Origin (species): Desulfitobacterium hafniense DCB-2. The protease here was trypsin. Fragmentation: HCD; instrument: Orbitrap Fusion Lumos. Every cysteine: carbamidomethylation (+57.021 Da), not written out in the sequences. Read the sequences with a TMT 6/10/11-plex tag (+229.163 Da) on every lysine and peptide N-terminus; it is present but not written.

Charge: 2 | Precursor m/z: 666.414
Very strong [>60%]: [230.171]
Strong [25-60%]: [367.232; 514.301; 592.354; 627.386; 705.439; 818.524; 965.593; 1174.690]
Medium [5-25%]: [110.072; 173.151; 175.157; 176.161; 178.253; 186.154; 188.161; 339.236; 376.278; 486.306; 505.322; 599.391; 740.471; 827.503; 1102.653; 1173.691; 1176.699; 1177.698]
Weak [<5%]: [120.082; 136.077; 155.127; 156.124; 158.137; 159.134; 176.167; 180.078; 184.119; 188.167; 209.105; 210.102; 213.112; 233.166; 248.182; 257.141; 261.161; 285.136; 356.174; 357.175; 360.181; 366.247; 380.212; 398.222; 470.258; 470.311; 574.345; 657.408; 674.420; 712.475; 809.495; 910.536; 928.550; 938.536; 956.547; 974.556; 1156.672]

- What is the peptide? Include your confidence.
  1. HFIISEK (very strong, 99%)

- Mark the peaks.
  imm. H 110.072 | imm. F 120.082 | tag ion 230.171 | internal FI-CO 233.166 | internal FI 261.161 | a1 339.236 | b1 367.232 | y1 376.278 | a2 486.306 | y2 505.322 | b2 514.301 | y3-H2O 574.345 | y3 592.354 | a3 599.391 | b3 627.386 | precursor-H2O^2+ 657.408 | y4 705.439 | a4 712.475 | b4 740.471 | b5-H2O 809.495 | y5 818.524 | b5 827.503 | a6 928.550 | b6-H2O 938.536 | b6 956.547 | y6 965.593

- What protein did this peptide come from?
  Prokaryotic membrane lipoprotein lipid attachment site profile (Dhaf_2543, B8FUF6), residues 130 to 136.

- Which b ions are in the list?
  b1, b2, b3, b4, b5 and b6.

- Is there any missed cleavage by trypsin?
  Missed sites: 0.

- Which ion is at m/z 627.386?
  Ion: b3. m/z: 627.386. Corresponds to the first 3 residues (HFI), charge 1+.